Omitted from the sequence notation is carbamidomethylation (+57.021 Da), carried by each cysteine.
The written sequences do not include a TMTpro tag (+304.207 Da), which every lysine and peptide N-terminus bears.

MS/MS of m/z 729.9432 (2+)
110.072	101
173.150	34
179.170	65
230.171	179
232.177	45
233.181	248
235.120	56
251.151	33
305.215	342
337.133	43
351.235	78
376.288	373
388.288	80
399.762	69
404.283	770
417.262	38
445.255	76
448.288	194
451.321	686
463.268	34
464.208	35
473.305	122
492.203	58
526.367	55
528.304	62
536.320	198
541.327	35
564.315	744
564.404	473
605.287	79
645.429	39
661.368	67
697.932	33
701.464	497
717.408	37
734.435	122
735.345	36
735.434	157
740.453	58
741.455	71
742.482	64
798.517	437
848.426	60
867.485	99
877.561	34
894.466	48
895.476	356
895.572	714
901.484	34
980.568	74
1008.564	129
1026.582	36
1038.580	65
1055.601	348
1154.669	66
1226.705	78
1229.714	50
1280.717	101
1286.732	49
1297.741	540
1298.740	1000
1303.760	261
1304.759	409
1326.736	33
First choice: VCPPHLK - high
Modifications: only the fixed ones; Formula: C54[13C]14H113N13[15N]4O15S; Error: +3.1 ppm; Species: Homo sapiens
Peak identities: 110.072 -> H immonium, 235.120 -> PH internal, 251.151 -> HL internal, 305.215 -> cleaved tag, 376.288 -> a1+, 399.762 -> y4++, 404.283 -> b1+, 445.255 -> PPHL internal, 448.288 -> y5++, 451.321 -> y1+, 492.203 -> CPPH internal, 528.304 -> y6++, 536.320 -> a2+, 564.315 -> b2+, 564.404 -> y2+, 661.368 -> b3+, 701.464 -> y3+, 798.517 -> y4+, 867.485 -> a5+, 895.476 -> b5+, 895.572 -> y5+, 980.568 -> a6+, 1008.564 -> b6+, 1038.580 -> y6-NH3+, 1055.601 -> y6+

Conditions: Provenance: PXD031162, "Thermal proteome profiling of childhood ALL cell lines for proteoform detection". Material from Homo sapiens was analysed. The protein sample was treated with trypsin for digestion. Instrument = Q Exactive HF; fragmentation = HCD.